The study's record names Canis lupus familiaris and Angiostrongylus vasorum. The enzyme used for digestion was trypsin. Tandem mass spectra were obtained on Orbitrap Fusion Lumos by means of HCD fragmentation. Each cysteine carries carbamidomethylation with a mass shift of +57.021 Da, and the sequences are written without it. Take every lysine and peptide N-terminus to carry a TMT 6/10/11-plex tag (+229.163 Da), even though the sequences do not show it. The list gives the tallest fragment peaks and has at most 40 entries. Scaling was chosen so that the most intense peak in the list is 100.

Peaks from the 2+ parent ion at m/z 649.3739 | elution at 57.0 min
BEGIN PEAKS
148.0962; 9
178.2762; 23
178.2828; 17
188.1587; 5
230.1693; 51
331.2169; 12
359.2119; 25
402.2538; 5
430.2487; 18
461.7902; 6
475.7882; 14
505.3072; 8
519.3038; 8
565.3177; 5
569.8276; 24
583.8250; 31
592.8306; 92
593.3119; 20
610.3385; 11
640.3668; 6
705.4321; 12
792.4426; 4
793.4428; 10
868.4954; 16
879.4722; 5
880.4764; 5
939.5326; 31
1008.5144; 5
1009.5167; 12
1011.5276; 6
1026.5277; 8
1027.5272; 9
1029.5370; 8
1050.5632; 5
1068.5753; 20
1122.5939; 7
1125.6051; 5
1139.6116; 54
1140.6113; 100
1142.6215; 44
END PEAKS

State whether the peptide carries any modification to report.
No, nothing to report.

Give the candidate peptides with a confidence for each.
EAYKSEI
Est. probability: 99%

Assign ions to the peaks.
705.43: y4
868.50: y5
939.53: y6
359.21: b1
430.25: b2
593.31: b3
475.79: b4++
519.30: b5++
583.83: b6++
331.22: a1
402.25: a2
565.32: a3
640.37: parent-H2O++
230.17: cleaved tag

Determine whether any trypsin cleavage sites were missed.
1; cleavage was missed after K4.

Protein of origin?
Albumin (ALB, P49822, Canis lupus), residues 25 to 31; the same sequence is also encoded elsewhere (other genes: 1).

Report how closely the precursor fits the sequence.
Since the calculated m/z is 649.3738, the error works out to +0.1 ppm.

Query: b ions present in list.
b1, b2, b3, b4, b5 and b6.